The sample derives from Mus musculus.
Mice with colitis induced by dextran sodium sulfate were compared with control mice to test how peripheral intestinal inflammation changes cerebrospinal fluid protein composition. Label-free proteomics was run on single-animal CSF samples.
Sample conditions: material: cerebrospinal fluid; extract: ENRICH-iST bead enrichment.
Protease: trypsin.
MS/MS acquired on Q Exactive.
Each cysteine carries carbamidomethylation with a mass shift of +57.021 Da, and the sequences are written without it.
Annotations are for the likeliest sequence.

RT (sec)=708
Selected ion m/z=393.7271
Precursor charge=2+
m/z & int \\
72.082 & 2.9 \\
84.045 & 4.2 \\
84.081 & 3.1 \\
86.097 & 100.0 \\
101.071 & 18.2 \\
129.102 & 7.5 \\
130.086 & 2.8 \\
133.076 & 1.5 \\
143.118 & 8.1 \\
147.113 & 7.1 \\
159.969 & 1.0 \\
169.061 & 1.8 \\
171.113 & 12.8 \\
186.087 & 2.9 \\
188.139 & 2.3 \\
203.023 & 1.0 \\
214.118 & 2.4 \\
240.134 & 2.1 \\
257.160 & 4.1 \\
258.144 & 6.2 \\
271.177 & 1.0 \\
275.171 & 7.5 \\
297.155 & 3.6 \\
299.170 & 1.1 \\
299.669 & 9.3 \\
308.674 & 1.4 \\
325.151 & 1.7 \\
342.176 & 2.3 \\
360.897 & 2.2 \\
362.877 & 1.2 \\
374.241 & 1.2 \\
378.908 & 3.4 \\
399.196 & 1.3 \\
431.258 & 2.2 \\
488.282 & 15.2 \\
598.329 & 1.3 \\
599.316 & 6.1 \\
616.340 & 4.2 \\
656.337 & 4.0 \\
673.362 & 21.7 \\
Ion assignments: 147.113 is y1+ +K | 275.171 is y2+ +Q | 374.241 is y3+ +V | 431.258 is y4+ +G | 488.282 is y5+ +G | 616.340 is y6+ +Q | 308.674 is y6++ | 673.362 is y7+ +G | 171.113 is b2+ +LG | 299.170 is b3+ +Q | 129.102 is y1-H2O+ | 130.086 is y1-NH3+ | 257.160 is y2-H2O+ | 258.144 is y2-NH3+ | 599.316 is y6-NH3+ | 656.337 is y7-NH3+ | 143.118 is a2+ | 271.177 is a3+ | 186.087 is internal GQ | 214.118 is internal GGV | 342.176 is internal QGGV | 72.082 is imm V | 84.045 is imm Q-NH3 | 84.081 is imm K-NH3 | 86.097 is imm L/I | 101.071 is imm Q
Proposed peptide: LGQGGVQK
How sure: 99%
Modified residues: none
Formula: C33H59N11O11
Theoretical neutral mass: 785.4396 Da
Precursor error: +0.1 ppm
Matched intensity: 88%
From protein: Complement C3 (C3, P01027)
Position in protein: 952-959
Residues whose order the peaks leave open: none